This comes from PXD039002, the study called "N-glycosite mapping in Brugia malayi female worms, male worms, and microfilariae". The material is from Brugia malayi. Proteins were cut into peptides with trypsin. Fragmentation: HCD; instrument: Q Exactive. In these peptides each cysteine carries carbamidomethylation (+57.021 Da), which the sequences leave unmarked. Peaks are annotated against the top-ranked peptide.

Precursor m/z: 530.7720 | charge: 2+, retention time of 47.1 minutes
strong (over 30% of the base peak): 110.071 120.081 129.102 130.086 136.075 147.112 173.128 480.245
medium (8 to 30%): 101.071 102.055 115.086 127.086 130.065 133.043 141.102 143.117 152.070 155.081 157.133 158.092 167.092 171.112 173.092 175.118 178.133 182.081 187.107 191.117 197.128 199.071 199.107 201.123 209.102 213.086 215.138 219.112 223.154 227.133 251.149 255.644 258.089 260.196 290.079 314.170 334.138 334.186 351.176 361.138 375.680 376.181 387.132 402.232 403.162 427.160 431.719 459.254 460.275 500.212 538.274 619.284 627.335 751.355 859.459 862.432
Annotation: 147.112 y1 +K, 260.196 y2 +L, 460.275 y4 +AE, 862.432 y7 +CEI, 431.719 y7^2, 480.245 y8^2 +P, 199.107 b2 +TP, 129.102 y1-18, 130.086 y1-17, 171.112 a2, 102.055 Imm-E, 133.043 Imm-C(cam)
Top candidate: TPCEIAELK
Reliability: firm, 99%
Close rivals: n/a
PTMs: only the fixed ones
Elemental formula: C45H77N11O16S
Calculated monoisotopic mass: 1059.5270 Da
Precursor mass error: +2.3 ppm
Cleavages seen: 5 of 8
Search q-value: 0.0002
Protein: Uncharacterized protein (Bma-lin-24, A0A4E9F086)
Organism: Brugia malayi
Order taken from the database: C3-I5, A6-E7